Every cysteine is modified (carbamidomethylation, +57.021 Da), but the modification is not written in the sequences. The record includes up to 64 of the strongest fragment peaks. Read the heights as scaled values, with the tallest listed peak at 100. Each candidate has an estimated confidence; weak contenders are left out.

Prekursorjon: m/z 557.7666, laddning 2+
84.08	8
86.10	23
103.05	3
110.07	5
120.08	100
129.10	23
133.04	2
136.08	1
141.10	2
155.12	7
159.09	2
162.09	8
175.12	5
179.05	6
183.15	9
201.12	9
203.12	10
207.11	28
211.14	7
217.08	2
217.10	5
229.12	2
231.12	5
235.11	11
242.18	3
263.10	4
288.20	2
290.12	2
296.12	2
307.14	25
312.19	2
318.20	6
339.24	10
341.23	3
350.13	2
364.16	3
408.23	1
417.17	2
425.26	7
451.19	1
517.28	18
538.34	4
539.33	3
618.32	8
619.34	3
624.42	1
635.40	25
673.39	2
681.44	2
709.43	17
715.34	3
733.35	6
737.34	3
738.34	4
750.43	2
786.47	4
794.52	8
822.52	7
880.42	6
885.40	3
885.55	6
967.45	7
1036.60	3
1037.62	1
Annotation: 84.08 = immonium K-NH3 | 86.10 = immonium L/I | 120.08 = immonium F | 133.04 = immonium C(cam) | 179.05 = y1 | 183.15 = int PI-CO | 207.11 = a2 | 211.14 = int PI | 217.08 = int DT | 217.10 = b2-H2O | 235.11 = b2 | 242.18 = int IK | 263.10 = int FD | 290.12 = y2-NH3 | 307.14 = y2 | 312.19 = int TPI | 339.24 = int PIK | 350.13 = int SFD | 517.28 = y4 | 618.32 = y5 | 715.34 = y6-H2O | 733.35 = y6 | 880.42 = y7 | 967.45 = y8
Putative peptide: FSFDTPIKC (firm)
Monoisotopic mass: 1113.5165 Da; Mass error: +1.9 ppm; Matched intensity: 59%; Backbone bonds with an ion: 7 of 8; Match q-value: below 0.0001; From protein: CLIC2 (MEDL_40750, A0A8S3T1F6); Species: Mytilus edulis; Precursor neutral mass: 1113.519 Da; Stretches of unproven order: P6-I7

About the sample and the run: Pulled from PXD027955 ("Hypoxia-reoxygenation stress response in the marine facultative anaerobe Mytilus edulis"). The sample was prepared from Mytilus edulis. Sample details: material: digestive gland mitochondria; extract: phosphoprotein enrichment; treatment: hypoxia-reoxygenation (10 min anoxia, 15 min reoxygenation). Protein digestion was performed with trypsin. Measured on Q Exactive.